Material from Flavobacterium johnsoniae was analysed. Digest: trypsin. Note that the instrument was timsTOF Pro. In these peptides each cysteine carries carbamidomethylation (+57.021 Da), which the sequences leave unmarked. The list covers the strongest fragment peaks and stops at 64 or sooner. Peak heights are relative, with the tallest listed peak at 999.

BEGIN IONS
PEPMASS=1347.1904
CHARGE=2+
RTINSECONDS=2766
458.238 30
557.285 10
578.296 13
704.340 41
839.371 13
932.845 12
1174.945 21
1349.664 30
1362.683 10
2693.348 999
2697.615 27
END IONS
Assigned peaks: 704.34 is y7, 1362.68 is y13, 557.29 is b5
Proposed sequence: TIQDVGLGYITLGQQSTTLSGGEAQR
How sure: low
Observed mass: 2692.366 Da